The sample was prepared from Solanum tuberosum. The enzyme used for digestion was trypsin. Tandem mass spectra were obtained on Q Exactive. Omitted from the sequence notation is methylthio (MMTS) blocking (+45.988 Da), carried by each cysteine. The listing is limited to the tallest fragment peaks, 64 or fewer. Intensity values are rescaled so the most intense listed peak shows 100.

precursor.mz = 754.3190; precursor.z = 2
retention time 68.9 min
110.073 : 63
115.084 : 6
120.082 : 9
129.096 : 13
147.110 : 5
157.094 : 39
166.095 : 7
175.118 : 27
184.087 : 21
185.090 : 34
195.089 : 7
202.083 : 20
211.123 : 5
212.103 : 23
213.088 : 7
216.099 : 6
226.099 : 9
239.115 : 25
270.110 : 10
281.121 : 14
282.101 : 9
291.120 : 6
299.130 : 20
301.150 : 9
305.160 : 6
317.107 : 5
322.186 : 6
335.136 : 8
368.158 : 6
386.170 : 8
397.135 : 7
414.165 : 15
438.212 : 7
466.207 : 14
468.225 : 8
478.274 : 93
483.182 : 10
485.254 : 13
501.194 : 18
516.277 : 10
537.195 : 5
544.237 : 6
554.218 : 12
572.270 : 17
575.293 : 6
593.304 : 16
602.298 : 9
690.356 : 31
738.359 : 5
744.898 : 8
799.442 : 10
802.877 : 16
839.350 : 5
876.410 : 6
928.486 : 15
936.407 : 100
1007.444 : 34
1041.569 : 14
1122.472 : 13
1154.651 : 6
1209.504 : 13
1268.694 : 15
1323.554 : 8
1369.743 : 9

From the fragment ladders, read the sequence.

Since the precursor at m/z 754.3190 has charge 2+, its neutral mass is 1506.623 Da.

We read the y series from the C-terminus, starting from water plus a proton (19.018):
y1 175.118: +156.100 = R
y2 322.186: +147.068 = F
y? 478.274: +156.088 = a gap (could be R, or G + V, in either order)
y? 593.304: +115.030 = D
y? 690.356: +97.052 = P
y? 839.350: +148.994 = C(+45.99)
y? 936.407: +97.057 = P
y? 1007.444: +71.037 = A
y? 1122.472: +115.028 = D
y? 1209.504: +87.032 = S
y? 1323.554: +114.050 = N
Last y ion to MH+: 184.08 = a gap (could be P + S, in either order)

Reading from the N-terminal end, the b series starts at a proton (1.007):
b2 185.090: +184.083 = a gap (could be P + S, in either order)
b3 299.130: +114.040 = N
b4 386.170: +87.040 = S
b5 501.194: +115.024 = D

Partial sequence: {184.083}NSDAPCPD{156.088}FR.

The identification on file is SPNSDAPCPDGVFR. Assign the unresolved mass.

184.083 = SP (calculated 184.085)
156.088 = GV (calculated 156.090)
Its calculated mass is 1506.623 Da, and the precursor gives 1506.623.

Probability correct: 99%
Annotated peaks:
120.082 → F immonium
175.118 → y1
185.090 → b2
202.083 → NS internal
212.103 → PN internal
213.088 → PD internal
270.110 → PDG internal
281.121 → b3-H2O
299.130 → b3
305.160 → y2-NH3
317.107 → NSD internal
322.186 → y2
368.158 → b4-H2O
386.170 → b4
414.165 → PNSD internal
478.274 → y4
483.182 → b5-H2O
501.194 → b5
554.218 → b6-H2O
575.293 → y5-H2O
593.304 → y5
690.356 → y6
839.350 → y7
936.407 → y8
1007.444 → y9
1122.472 → y10
1209.504 → y11
1323.554 → y12